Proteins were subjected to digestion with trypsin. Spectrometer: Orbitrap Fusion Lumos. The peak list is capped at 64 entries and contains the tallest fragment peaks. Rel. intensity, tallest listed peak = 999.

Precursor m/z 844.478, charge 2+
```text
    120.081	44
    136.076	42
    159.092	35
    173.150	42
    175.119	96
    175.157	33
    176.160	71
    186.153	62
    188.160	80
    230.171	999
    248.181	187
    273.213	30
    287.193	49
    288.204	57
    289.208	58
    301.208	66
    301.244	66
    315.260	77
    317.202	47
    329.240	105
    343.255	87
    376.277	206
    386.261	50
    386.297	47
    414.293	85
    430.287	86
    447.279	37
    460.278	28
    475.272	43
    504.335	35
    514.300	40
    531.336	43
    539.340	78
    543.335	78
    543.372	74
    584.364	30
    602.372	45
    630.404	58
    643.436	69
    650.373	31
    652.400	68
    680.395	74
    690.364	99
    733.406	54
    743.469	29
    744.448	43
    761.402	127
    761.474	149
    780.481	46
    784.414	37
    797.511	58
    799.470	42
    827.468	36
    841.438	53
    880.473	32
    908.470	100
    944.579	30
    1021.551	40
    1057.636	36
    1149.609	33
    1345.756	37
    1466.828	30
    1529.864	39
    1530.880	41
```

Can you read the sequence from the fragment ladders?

The precursor's neutral mass is 1686.941 Da, given m/z 844.478 and charge 2+.

Start at 19.018 (water plus a proton) and follow the y series from the C-terminus:
y1 376.277: +357.259 = K(+229.16)
y2 539.340: +163.063 = Y
y4 780.481: +241.141 = a mass that would fit L/I + Q
Remaining mass between the last y ion and MH+: 907.47 = a gap, left open

With a proton (1.007) as the starting point, the b ladder from the N-terminus reads:
b1 317.202: +316.195 = S with the terminal +229.16
b3 475.272: +158.070 = a mass that would fit A + S, or G + T
b5 690.364: +215.092 = a mass that would fit N + T, or Q + S
b6 761.402: +71.038 = A
b7 908.470: +147.068 = F
b8 1021.551: +113.081 = L/I
b9 1149.609: +128.058 = Q
From the last b ion to the whole peptide (MH+, less water): 520.33 = a mass that would fit K(+229.16) + Y

Reading, N- to C-terminus: [+229.1629]-S<158.070><215.092>AFLQYK[+229.1629] (unresolved stretches are given as masses). Read L as L or I.

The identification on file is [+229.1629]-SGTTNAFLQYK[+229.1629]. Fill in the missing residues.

158.070: GT, 158.069 by calculation
215.092: TN, 215.091 by calculation
Calculated mass 1686.935 Da; observed 1686.941 Da.

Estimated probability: 0.99
Fragment ions:
immonium F	120.081
immonium Y	136.076
intact tag	230.171
a1	289.208
b1	317.202
y1	376.277
a3	447.279
b3	475.272
y2	539.340
y3-NH3	650.373
b5	690.364
a6	733.406
b6	761.402
y4	780.481
a7	880.473
b7	908.470
b8	1021.551
b9	1149.609